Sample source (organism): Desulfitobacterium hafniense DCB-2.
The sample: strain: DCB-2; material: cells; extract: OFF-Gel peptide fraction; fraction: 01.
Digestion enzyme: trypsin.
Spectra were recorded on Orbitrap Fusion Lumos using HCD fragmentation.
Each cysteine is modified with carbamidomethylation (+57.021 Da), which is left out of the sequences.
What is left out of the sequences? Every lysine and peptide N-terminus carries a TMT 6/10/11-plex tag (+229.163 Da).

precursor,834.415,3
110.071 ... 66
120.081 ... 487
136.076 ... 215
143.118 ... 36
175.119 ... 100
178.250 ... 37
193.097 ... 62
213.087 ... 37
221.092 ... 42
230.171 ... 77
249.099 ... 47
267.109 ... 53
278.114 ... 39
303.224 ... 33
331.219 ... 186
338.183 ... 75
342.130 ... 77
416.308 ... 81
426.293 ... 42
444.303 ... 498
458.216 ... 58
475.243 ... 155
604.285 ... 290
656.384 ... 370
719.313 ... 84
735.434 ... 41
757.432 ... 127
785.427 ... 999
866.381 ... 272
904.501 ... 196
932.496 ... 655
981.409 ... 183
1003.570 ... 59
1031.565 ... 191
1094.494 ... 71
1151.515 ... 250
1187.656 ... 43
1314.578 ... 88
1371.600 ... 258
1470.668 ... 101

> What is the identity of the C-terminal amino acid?
That is arginine (R).

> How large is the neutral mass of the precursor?
From (m/z − 1.00728) × 3 we get 2500.223 Da.

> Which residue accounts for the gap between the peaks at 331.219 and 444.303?
The separation is 113.084, consistent with leucine or isoleucine (L/I) at residue mass 113.084.

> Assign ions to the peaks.
  175.119 y1 +R
  338.183 y2 +Y
  475.243 y3 +H
  604.285 y4 +E
  719.313 y5 +D
  866.381 y6 +F
  981.409 y7 +D
  1094.494 y8 +L
  1151.515 y9 +G
  1314.578 y10 +Y
  1371.600 y11 +G
  1470.668 y12 +V
  331.219 b1 +T
  444.303 b2 +I
  656.384 b4 +PD
  785.427 b5 +E
  932.496 b6 +F
  1031.565 b7 +V
  1187.656 b9 +VG
  458.216 y3-NH3
  426.293 b2-H2O
  303.224 a1
  416.308 a2
  757.432 a5
  904.501 a6
  1003.570 a7
  193.097 int GY-CO
  213.087 int PD
  221.092 int GY
  249.099 int EH-H2O
  267.109 int EH
  278.114 int GYG
  342.130 int PDE
  110.071 imm. H
  120.081 imm. F
  136.076 imm. Y
  230.171 whole tag

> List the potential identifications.
TIPDEFVVGYGLDFDEHYR
How sure: firm, 99%